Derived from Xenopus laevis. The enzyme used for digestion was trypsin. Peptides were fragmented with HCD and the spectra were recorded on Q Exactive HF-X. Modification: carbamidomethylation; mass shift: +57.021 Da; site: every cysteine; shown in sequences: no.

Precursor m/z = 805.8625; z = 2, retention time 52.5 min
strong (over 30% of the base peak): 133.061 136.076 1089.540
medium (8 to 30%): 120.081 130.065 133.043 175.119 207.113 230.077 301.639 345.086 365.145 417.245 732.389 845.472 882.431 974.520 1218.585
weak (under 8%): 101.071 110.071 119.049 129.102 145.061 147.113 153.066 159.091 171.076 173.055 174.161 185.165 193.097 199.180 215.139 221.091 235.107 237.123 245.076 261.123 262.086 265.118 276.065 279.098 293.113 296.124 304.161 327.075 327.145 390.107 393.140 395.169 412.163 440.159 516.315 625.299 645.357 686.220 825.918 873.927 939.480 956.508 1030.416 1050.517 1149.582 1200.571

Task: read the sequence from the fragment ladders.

A precursor at m/z 805.8625 with charge 2+ means a neutral mass of 1609.710 Da.

In the y series, reading runs from the C-terminus and begins at water plus a proton (19.018):
y1 175.119: +156.101 = R
y2 304.161: +129.042 = E
y3 417.245: +113.084 = L/I
y4 516.315: +99.070 = V
y5 645.357: +129.042 = E
y6 732.389: +87.032 = S
y7 845.472: +113.083 = L/I
y8 974.520: +129.048 = E
y9 1089.540: +115.020 = D
y10 1218.585: +129.045 = E
MH+ minus the last y ion: 392.13 = an unread stretch

b ladder from the N-terminus, baseline proton = 1.007:
b2 173.055: +172.048 = a gap that may be D + G (this step gives no order)
b3 230.077: +57.022 = G
b4 393.140: +163.063 = Y

Putting the steps together: {172.048}GYEDELSEVLER. This is not a full sequence. Read L as L or I.

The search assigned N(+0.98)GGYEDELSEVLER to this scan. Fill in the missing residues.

N(+0.98)G accounts for the 172.048 gap (calc. 172.048).
The whole peptide comes to 1609.711 Da, against 1609.710 measured.

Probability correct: 98%
Peak labels: {"Y immonium": 136.076, "a2": 145.061, "b2": 173.055, "y1": 175.119, "int(GY-CO)": 193.097, "int(GY)": 221.091, "b3": 230.077, "int(ED)": 245.076, "int(YE-CO)": 265.118, "int(YE)": 293.113, "y2": 304.161, "a4": 365.145, "b4": 393.140, "y3": 417.245, "y4": 516.315, "y5": 645.357, "y6": 732.389, "y7": 845.472, "y8-H2O": 956.508, "y8": 974.520, "y9": 1089.540, "y10-H2O": 1200.571, "y10": 1218.585}